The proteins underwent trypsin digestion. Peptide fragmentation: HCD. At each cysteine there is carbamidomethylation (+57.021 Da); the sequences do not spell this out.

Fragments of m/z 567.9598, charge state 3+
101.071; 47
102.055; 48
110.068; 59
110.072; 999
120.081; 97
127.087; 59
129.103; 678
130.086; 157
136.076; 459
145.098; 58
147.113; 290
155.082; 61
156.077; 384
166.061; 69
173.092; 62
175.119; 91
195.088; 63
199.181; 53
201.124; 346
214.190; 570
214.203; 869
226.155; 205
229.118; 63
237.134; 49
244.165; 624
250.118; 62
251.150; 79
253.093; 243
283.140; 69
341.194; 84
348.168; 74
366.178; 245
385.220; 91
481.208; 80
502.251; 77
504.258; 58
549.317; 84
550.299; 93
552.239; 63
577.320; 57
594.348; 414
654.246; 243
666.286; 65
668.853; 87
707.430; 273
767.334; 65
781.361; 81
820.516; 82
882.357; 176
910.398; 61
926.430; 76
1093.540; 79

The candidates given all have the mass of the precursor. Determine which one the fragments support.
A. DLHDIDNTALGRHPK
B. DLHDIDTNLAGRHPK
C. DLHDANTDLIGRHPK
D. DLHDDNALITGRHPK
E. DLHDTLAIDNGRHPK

Candidate C: DLHDANTDLIGRHPK.

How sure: 99%
Peak labels: 110.072: Imm-H, 129.103: y1-H2O, 244.165: y2, 594.348: y5, 201.124: a2, 147.113: y1, 707.430: y6, 366.178: b3, 253.093: HD internal, 226.155: y2-H2O, 882.357: b8, 130.086: y1-NH3, 668.853: y12²⁺, 820.516: y7, 481.208: b4, 251.150: LH internal, 348.168: b3-H2O, 666.286: b6, 767.334: b7, 229.118: b2, 552.239: b5, 577.320: y5-NH3